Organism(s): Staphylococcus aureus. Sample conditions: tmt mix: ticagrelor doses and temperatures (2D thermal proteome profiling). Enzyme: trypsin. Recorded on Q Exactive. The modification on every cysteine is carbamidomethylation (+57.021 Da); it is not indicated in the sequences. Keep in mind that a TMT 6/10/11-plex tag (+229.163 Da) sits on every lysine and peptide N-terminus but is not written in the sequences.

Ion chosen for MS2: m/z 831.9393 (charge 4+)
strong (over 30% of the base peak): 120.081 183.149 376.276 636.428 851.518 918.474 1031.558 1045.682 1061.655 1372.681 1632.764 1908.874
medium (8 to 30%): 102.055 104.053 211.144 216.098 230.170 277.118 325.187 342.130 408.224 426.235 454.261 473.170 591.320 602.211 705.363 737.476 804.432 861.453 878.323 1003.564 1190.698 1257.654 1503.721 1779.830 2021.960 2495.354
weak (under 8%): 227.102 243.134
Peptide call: SHHNVGGLPEDMEFELIEPINTLFK
Conf.: 0.99
Mods: only the fixed ones
Formula: C145[13C]8H236N34[15N]2O44S
Theoretical neutral mass: 3323.7266 Da
Error: +0.5 ppm
Intensity explained: 88%
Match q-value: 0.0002
Protein match: GMP synthase [glutamine-hydrolyzing] (guaA, P64296)
Organism: Staphylococcus aureus
Observed mass: 3323.728 Da
Residues whose order the peaks leave open: S1-H2, P9-E10, P19-I20, L23-F24
Fragment matches: 376.28: y1 +K, 636.43: y3 +LF, 737.48: y4 +T, 851.52: y5 +N, 1061.66: y7 +PI, 1190.70: y8 +E, 454.26: b2 +SH, 591.32: b3 +H, 705.36: b4 +N, 804.43: b5 +V, 861.45: b6 +G, 918.47: b7 +G, 1031.56: b8 +L, 1257.65: b10 +PE, 1372.68: b11 +D, 1503.72: b12 +M, 1632.76: b13 +E, 1779.83: b14 +F, 1908.87: b15 +E, 2021.96: b16 +L, 1003.56: a8, 183.15: LP-CO internal, 211.14: LP internal, 216.10: NT internal, 227.10: PE internal, 243.13: EL internal, 277.12: EF internal, 325.19: PIN internal, 342.13: PED internal, 426.24: PINT internal, 473.17: PEDM internal, 602.21: PEDME internal, 102.06: imm E, 104.05: imm M, 120.08: imm F, 230.17: intact tag